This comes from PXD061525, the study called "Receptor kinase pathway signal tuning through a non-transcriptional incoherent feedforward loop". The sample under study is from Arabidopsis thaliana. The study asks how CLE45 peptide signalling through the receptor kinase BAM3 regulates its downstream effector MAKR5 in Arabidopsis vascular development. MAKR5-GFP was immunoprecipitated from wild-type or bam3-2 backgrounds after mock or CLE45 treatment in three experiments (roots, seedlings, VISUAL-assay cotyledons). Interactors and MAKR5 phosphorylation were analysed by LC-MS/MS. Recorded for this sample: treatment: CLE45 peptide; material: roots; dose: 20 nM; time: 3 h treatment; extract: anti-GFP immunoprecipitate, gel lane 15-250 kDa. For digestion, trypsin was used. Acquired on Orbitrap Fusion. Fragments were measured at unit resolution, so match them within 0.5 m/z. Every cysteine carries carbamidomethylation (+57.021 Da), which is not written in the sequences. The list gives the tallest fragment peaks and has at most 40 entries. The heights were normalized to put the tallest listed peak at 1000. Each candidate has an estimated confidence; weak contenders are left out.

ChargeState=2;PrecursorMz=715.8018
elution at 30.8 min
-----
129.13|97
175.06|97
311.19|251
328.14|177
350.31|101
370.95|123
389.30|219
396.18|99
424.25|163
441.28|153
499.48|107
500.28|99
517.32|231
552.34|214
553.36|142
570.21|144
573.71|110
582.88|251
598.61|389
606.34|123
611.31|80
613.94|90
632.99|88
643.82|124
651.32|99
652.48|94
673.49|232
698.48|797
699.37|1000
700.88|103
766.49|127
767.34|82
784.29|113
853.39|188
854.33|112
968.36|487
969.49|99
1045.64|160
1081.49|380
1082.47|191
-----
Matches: {"TTM[Oxidation]LDSCGCLEK": 0.99}
Monoisotopic mass: 1429.5887 Da
Mass error: +0.2 ppm
Matched intensity: 29%
Backbone bonds with an ion: 6 of 11
Stretches of unproven order: T1-M3, G8-C9, L10-K12
Fragment assignments:
-----
129.13|97 y1-18
175.06|97 a2
311.19|251 none
328.14|177 none
350.31|101 b3
370.95|123 none
389.30|219 y3
396.18|99 none
424.25|163 none
441.28|153 none
499.48|107 none
500.28|99 none
517.32|231 none
552.34|214 none
553.36|142 none
570.21|144 none
573.71|110 none
582.88|251 none
598.61|389 none
606.34|123 y5
611.31|80 none
613.94|90 none
632.99|88 none
643.82|124 none
651.32|99 none
652.48|94 none
673.49|232 none
698.48|797 none
699.37|1000 none
700.88|103 none
766.49|127 y6
767.34|82 y6+i
784.29|113 none
853.39|188 y7
854.33|112 y7+i
968.36|487 y8
969.49|99 y8+i
1045.64|160 none
1081.49|380 y9
1082.47|191 y9+i
-----